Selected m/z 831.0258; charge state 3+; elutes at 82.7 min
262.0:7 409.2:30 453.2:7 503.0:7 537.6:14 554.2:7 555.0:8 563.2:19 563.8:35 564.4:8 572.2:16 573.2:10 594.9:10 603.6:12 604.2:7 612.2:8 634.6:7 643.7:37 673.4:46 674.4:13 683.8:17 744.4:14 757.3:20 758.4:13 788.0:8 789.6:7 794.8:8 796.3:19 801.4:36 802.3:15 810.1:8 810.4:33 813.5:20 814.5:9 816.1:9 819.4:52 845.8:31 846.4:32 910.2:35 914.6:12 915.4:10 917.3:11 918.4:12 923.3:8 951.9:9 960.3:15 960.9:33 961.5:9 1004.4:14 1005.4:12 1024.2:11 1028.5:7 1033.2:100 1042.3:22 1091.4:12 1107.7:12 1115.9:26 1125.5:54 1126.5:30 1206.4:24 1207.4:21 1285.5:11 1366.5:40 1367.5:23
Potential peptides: {"[+304.2071]-C[+57.0215]YEC[+57.0215]SSDC[+57.0215]PNLQTYFSR": "confident, 99%"}
Mods: a TMTpro tag on the N-terminus, carbamidomethylation on C1, carbamidomethylation on C4 and carbamidomethylation on C8 | Elemental formula: C98[13C]7H156N26[15N]2O36S3 | Calculated mass: 2490.0575 Da | Precursor mass error: -0.8 ppm | Share of listed intensity explained: 58% | Cleavages seen: 13 of 16 | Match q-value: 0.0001 | Observed mass: 2490.056 Da
Labelled peaks: 262.0 -> y2, 409.2 -> y3, 572.2 -> y4, 673.4 -> y5, 801.4 -> y6, 914.6 -> y7, 1028.5 -> y8, 1125.5 -> y9, 563.8 -> y9^2+, 1285.5 -> y10, 643.7 -> y10^2+, 744.4 -> y12^2+, 788.0 -> y13^2+, 757.3 -> b3, 917.3 -> b4, 1004.4 -> b5, 1091.4 -> b6, 1206.4 -> b7, 1366.5 -> b8, 683.8 -> b8^2+, 789.6 -> b10^2+, 845.8 -> b11^2+, 910.2 -> b12^2+, 960.3 -> b13^2+, 1042.3 -> b14^2+, 1115.9 -> b15^2+, 923.3 -> y15-H2O^2+, 674.4 -> y5 iso1, 802.3 -> y6 iso1, 1005.4 -> b5 iso1, 1126.5 -> y9 iso1, 1207.4 -> b7 iso1, 1367.5 -> b8 iso1

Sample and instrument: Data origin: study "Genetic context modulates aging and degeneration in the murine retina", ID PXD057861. The sample comes from Mus musculus. Conditions of this sample: material: retina; mixed conditions: nine mouse strains at 4, 12 and 18 months, both sexes, plus pooled carrier channel. The sample was digested using trypsin. For these measurements the instrument was Orbitrap Eclipse and fragmentation was done by CID. Low-resolution MS/MS; allow 0.5 m/z on fragment masses.